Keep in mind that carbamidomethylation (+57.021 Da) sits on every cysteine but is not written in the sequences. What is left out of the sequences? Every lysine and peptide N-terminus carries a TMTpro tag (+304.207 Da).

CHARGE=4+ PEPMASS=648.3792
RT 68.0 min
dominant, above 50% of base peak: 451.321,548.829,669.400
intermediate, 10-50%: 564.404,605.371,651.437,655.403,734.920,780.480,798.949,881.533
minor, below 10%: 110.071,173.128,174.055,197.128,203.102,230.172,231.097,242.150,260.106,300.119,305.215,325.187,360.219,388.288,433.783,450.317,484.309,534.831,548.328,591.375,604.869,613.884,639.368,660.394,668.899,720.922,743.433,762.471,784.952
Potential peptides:
1. KETELQMQLTESLK (99%)
Chemical formula: C95[13C]21H199N21[15N]6O35S
Share of listed intensity explained: 80%
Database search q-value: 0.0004
Protein: FK506-binding protein 15 (FKBP15, Q5T1M5)
Organism: Homo sapiens
Identified fragments: 203.102 ET-CO internal; 231.097 ET internal; 242.150 LQ internal; 260.106 QM internal; 305.215 intact tag; 433.783 b2++; 451.321 y1; 484.309 b3++; 548.829 b4++; 564.404 y2; 605.371 b5++; 651.437 y3; 660.394 b6-H2O++; 669.400 b6++; 734.920 b7++; 762.471 y4-H2O; 780.480 y4; 798.949 b8++; 881.533 y5

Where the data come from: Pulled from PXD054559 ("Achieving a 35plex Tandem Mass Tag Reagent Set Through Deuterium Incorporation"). The sample was taken from Homo sapiens. Sample conditions: material: cells. The digestion used trypsin. Fragmentation used: HCD.